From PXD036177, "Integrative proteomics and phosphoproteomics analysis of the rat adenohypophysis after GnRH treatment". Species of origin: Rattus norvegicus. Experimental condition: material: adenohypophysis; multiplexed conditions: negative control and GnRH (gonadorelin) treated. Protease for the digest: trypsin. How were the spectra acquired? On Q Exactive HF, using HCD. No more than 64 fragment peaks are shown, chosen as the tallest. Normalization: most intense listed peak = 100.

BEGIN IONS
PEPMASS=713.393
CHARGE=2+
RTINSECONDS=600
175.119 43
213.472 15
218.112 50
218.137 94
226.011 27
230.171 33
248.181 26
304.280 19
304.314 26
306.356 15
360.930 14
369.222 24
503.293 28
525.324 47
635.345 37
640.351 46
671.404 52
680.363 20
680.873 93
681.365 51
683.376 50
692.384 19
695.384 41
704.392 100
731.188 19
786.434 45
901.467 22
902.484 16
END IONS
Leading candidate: [TMT6plex]-RGLDDDRPPR - firm, 99%
Modifications: a TMT 6/10/11-plex tag on the N-terminus
Chemical formula: C56[13C]4H101N20[15N]O19
Monoisotopic mass: 1424.7687 Da
Explained intensity: 39%
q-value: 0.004
Protein's organism: Rattus norvegicus
Precursor neutral mass: 1424.771 Da
Residues whose order the peaks leave open: R1-D4
Assigned peaks: y1 (175.119), whole tag (230.171), y3 (369.222), y4 (525.324), y5 (640.351), b4 (671.404), precursor-18(2+) (704.392), b5 (786.434), b6 (901.467)